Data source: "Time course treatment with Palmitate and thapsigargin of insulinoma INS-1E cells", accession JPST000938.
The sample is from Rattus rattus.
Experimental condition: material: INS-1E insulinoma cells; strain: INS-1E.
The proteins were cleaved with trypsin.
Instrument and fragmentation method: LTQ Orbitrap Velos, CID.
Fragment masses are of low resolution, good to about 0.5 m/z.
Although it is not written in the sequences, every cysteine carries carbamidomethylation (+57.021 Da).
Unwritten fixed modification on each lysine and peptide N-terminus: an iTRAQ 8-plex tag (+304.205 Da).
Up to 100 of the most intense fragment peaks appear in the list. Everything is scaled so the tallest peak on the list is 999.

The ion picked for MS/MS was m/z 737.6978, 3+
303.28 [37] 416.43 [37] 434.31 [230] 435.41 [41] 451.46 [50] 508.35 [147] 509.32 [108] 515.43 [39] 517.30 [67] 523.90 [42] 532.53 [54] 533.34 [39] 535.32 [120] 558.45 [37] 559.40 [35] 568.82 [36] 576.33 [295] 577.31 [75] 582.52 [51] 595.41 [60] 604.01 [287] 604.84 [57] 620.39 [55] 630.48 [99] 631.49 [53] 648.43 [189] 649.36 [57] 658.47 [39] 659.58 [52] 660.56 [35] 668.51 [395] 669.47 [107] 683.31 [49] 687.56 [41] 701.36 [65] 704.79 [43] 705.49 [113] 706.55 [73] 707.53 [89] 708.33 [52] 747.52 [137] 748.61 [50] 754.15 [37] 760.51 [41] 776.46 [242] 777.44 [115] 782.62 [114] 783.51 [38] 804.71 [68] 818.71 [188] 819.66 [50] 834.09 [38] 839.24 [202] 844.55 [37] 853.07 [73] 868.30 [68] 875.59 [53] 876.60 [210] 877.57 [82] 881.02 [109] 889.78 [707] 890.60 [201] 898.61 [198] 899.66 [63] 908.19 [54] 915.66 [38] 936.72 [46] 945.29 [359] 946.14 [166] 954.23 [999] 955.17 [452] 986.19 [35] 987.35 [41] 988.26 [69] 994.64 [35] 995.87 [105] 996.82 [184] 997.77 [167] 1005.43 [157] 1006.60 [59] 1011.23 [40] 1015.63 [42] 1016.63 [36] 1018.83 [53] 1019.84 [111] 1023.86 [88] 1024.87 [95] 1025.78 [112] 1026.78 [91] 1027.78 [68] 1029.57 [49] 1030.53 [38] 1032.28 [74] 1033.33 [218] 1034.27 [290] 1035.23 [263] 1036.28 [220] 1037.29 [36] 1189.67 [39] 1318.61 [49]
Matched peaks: [(303.28, "y2+"), (416.43, "y3+"), (434.31, "b1+"), (435.41, "b1+ isotope"), (517.30, "b2-H2O+"), (523.90, "y8++"), (535.32, "b2+"), (576.33, "y4+"), (577.31, "y4+ isotope"), (604.01, "y9++"), (630.48, "b3-H2O+"), (631.49, "b3-H2O+ isotope"), (648.43, "b3+"), (649.36, "b3+ isotope"), (668.51, "y10++"), (705.49, "y5+"), (747.52, "b4+"), (748.61, "b4+ isotope"), (776.46, "y6+"), (777.44, "y6+ isotope"), (782.62, "y12++"), (818.71, "b11++"), (839.24, "y13++"), (876.60, "b5+"), (877.57, "b5+ isotope"), (889.78, "y14++"), (898.61, "b12++")]
ID: ETLVEECNRAECIQR (99%)
Modifications: only the fixed ones | Theoretical neutral mass: 2210.0727 Da | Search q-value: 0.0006 | Source protein: Hepatocyte nuclear factor 1-alpha (Hnf1a, P15257) | Location: 230-244 | Residues whose order the peaks leave open: N8-R9, Q14-R15